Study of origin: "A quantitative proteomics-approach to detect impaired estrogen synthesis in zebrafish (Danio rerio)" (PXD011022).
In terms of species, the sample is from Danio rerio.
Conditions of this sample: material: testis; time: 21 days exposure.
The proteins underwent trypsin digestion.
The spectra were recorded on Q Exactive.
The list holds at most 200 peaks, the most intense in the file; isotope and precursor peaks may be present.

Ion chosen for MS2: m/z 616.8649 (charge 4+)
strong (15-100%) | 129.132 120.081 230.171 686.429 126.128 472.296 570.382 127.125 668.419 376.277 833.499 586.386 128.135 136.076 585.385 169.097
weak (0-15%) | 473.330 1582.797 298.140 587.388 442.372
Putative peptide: [TMT6plex]-IEITFPAEYPFK[TMT6plex]PPK[TMT6plex]
Estimated confidence: high, 99%
PTMs: a TMT 6/10/11-plex tag on the N-terminus, a TMT 6/10/11-plex tag on K12 and a TMT 6/10/11-plex tag on K15
Precursor error: -3.3 ppm
Bonds covered: 8 of 14
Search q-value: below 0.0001
Taxon: Danio rerio
Precursor neutral mass: 2463.430 Da
Order taken from the database: I1-E2, P6-Y9, P10-K12
Assignments: 120.081 F immonium, 126.128 reporter, 127.125 reporter, 128.135 reporter, 129.132 reporter, 136.076 Y immonium, 169.097 PA internal, 230.171 tag ion, 298.140 PAE internal, 376.277 y1, 472.296 b2, 473.330 y2, 570.382 y3, 585.385 b3, 586.386 y6(2+), 668.419 b4-18, 686.429 b4, 833.499 b5